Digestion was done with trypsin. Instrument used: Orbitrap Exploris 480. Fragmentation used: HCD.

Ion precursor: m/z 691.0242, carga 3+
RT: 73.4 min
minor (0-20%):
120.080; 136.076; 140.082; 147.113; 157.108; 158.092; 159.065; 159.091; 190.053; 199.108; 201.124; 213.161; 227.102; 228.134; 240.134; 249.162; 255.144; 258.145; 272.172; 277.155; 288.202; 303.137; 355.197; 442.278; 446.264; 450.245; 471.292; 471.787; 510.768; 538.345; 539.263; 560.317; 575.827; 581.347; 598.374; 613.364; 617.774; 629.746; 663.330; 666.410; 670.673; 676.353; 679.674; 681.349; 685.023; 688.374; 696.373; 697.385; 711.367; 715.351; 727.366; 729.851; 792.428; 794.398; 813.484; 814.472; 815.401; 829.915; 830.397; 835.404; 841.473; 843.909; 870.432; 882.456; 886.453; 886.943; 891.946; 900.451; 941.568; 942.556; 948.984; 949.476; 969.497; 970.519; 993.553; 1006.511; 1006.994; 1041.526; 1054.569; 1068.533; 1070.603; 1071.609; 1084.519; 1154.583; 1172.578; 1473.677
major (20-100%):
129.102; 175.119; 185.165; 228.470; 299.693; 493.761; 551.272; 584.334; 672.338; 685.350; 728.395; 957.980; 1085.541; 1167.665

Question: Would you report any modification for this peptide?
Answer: No.

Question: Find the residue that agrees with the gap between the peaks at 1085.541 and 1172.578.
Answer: Observed 87.037, residue mass 87.032, matched to serine (S).

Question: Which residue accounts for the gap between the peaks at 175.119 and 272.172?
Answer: Peak-to-peak difference 97.053; matches proline (P), residue mass 97.053.

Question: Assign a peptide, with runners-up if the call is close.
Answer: RLTLEDLEDSWDRGIPR
Probability correct: 0.99

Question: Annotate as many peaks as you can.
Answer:
175.119: y1 +R
272.172: y2 +P
442.278: y4 +GI
598.374: y5 +R
299.693: y5 2+
450.245: y7 2+ +WD
493.761: y8 2+ +S
551.272: y9 2+ +D
672.338: y11 2+ +LE
729.851: y12 2+ +D
957.980: y16 2+
613.364: b5
728.395: b6 +D
841.473: b7 +L
970.519: b8 +E
1085.541: b9 +D
1172.578: b10 +S
1473.677: b12 +WD
815.401: b13 2+ +R
843.909: b14 2+ +G
900.451: b15 2+ +I
948.984: b16 2+ +P
157.108: y1-H2O
158.092: y1-NH3
255.144: y2-NH3
581.347: y5-NH3
696.373: y6-NH3
882.456: y7-NH3
969.497: y8-NH3
1084.519: y9-NH3
663.330: y11-H2O 2+
949.476: y16-NH3 2+
711.367: b6-NH3
1068.533: b9-NH3
1154.583: b10-H2O
835.404: b14-NH3 2+
891.946: b15-NH3 2+
813.484: a7
685.023: p-H2O 3+
685.350: p-NH3 3+
159.091: W immonium

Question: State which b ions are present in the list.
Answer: b5, b6, b7, b8, b9, b10, b12, b13, b14, b15 and b16.

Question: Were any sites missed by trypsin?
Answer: 2 (after R1 and R13).

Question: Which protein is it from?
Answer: Pre-mRNA-processing-splicing factor 8 (PRPF8, Q6P2Q9), residues 1402 to 1418.

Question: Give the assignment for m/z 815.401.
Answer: That's b13 2+ at m/z 815.401, in other words the first 13 residues (RLTLEDLEDSWDR), charge 2+.